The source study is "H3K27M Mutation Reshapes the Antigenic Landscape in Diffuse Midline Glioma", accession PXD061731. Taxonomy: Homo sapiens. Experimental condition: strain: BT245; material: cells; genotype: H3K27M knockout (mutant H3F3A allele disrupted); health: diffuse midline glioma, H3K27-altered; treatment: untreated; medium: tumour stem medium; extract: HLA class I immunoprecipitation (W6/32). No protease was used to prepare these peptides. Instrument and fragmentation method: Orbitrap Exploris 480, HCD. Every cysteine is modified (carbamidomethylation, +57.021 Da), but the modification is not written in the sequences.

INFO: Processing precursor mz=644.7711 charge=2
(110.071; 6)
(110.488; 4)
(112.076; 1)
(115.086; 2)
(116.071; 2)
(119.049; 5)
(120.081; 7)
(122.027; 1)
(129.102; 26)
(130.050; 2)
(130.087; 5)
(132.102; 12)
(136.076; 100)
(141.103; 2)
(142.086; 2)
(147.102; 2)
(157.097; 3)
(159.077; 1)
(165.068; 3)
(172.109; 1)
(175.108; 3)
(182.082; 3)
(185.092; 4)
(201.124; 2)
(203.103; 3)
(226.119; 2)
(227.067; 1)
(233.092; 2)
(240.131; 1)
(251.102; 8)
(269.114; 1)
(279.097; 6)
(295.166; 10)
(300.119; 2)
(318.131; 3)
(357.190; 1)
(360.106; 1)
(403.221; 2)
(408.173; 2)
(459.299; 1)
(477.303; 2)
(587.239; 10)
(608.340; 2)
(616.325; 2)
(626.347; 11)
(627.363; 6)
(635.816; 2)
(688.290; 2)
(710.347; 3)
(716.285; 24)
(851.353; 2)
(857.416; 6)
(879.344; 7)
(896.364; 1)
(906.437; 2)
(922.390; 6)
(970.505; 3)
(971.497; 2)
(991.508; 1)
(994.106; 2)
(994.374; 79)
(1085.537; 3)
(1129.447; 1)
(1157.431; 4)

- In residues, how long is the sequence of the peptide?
  Residues: 10.

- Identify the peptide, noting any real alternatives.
  [Acetyl]-GTRDDEYDYL
How sure: near certain

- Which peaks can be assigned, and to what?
  132.102: y1 | 295.166: y2 | 357.190: b3 | 587.239: b5 | 716.285: b6 | 879.344: b7 | 994.374: b8 | 1157.431: b9 | 688.290: a6 | 851.353: a7 | 1129.447: a9 | 251.102: internal-YD-CO | 279.097: internal-YD | 360.106: internal-DDE | 136.076: immonium Y

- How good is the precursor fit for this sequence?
  The theoretical m/z is 644.7700, which gives an error of +1.6 ppm.

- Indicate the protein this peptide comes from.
  Ras-related protein Rab-11B (RAB11B, Q15907), residues 2 to 11; it is shared, with other genes numbering 1.